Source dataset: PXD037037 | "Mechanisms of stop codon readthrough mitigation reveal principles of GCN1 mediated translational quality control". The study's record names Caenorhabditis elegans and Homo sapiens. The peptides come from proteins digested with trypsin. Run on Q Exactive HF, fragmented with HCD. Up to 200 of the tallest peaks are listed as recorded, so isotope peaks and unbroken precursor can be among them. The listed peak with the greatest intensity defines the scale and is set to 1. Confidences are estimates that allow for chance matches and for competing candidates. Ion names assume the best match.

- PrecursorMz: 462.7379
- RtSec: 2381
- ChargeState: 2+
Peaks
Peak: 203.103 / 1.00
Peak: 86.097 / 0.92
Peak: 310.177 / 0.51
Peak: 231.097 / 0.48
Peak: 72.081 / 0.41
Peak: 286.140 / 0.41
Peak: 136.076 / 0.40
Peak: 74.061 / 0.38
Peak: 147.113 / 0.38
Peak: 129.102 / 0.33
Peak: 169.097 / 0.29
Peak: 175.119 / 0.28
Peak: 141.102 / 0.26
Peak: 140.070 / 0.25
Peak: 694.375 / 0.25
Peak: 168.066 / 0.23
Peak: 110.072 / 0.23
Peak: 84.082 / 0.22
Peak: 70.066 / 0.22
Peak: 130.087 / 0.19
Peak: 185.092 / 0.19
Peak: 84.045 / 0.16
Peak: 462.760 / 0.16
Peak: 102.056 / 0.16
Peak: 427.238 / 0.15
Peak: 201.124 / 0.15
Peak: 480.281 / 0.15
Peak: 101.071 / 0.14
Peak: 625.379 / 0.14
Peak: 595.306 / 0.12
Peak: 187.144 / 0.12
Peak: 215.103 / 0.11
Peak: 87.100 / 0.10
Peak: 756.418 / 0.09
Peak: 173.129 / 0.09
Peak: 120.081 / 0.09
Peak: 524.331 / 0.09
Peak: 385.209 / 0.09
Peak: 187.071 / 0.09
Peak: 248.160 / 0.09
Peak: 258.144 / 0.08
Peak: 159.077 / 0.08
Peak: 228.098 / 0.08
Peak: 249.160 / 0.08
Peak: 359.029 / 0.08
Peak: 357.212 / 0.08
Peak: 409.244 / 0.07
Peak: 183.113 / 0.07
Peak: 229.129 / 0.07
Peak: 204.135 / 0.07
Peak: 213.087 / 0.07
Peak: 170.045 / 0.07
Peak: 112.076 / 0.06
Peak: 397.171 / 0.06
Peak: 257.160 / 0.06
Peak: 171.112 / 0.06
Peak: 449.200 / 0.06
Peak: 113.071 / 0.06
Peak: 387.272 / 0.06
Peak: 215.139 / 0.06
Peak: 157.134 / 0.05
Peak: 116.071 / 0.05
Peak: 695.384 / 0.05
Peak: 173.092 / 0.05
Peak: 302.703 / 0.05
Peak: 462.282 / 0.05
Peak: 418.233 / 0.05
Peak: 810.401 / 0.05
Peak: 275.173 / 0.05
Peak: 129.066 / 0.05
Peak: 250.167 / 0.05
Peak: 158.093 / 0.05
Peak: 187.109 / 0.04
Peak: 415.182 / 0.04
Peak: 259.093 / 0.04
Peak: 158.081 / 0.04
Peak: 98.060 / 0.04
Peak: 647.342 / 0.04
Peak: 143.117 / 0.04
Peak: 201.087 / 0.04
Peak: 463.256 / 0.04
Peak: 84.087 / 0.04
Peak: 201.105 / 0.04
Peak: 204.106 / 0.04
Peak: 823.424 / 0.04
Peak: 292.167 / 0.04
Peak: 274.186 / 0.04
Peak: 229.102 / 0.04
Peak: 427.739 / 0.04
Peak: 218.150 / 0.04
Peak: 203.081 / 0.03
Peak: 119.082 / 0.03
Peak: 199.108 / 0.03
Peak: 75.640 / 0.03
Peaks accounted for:
72.08 → Imm-V
74.06 → a1
84.05 → Imm-E-H2O
84.08 → Imm-K-NH3
102.06 → Imm-E
129.10 → y1-H2O
130.09 → y1-NH3
136.08 → Imm-Y
147.11 → y1
203.10 → a2
204.11 → a2 iso1
213.09 → b2-H2O
231.10 → b2
286.14 → int(VDA)
292.17 → y2-H2O
310.18 → y2
385.21 → int(VDAV)
409.24 → y3
415.18 → int(EVDA)
449.20 → int(DAVY)
480.28 → y4
595.31 → y5
694.38 → y6
695.38 → y6 iso1
823.42 → y7
Best hit: TEVDAVYK (confidence 0.99)
Modifications: none
Molecular formula: C41H65N9O15
Explained intensity: 47%
Backbone bonds with an ion: 7 of 7
Source protein: K Homology domain-containing protein (vgln-1, Q17832)
Protein's organism: Caenorhabditis elegans